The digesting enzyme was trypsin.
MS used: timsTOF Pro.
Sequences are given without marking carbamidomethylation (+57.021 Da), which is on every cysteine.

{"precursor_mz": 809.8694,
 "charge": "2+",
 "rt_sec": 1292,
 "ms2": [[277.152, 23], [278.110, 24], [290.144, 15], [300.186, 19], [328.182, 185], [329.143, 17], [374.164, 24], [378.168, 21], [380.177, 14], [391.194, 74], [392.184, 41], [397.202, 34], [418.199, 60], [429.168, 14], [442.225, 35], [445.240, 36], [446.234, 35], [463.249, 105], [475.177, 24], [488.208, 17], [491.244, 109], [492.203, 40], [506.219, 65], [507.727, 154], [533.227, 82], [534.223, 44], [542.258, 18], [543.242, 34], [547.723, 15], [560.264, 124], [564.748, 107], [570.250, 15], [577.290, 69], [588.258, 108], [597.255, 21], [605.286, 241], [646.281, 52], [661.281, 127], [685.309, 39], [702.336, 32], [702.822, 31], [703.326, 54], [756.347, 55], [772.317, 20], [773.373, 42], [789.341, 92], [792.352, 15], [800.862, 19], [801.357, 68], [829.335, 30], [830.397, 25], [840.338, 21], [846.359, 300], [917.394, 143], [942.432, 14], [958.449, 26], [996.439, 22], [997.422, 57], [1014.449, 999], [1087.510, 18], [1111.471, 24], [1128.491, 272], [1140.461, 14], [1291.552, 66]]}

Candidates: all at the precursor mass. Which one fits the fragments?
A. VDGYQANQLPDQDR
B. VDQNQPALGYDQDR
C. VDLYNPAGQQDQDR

Option C: VDLYNPAGQQDQDR.

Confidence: very strong
Marked peaks:
| m/z | ion |
|---|---|
| 290.144 | y2 |
| 418.199 | y3 |
| 533.227 | y4 |
| 661.281 | y5 |
| 789.341 | y6 |
| 846.359 | y7 |
| 917.394 | y8 |
| 1014.449 | y9 |
| 507.727 | y9++ |
| 1128.491 | y10 |
| 564.748 | y10++ |
| 1291.552 | y11 |
| 646.281 | y11++ |
| 702.822 | y12++ |
| 328.182 | b3 |
| 491.244 | b4 |
| 605.286 | b5 |
| 702.336 | b6 |
| 773.373 | b7 |
| 830.397 | b8 |
| 958.449 | b9 |
| 772.317 | y6-NH3 |
| 829.335 | y7-NH3 |
| 996.439 | y9-H2O |
| 997.422 | y9-NH3 |
| 1111.471 | y10-NH3 |
| 588.258 | b5-NH3 |
| 685.309 | b6-NH3 |
| 756.347 | b7-NH3 |
| 300.186 | a3 |
| 463.249 | a4 |
| 577.290 | a5 |
| 800.862 | precursor-H2O++ |
| 801.357 | precursor-NH3++ |
| 277.152 | internal-LY |
| 278.110 | internal-YN |
| 391.194 | internal-LYN |
| 429.168 | internal-GQQD |
| 506.219 | internal-DLYN |
| 597.255 | internal-PAGQQD |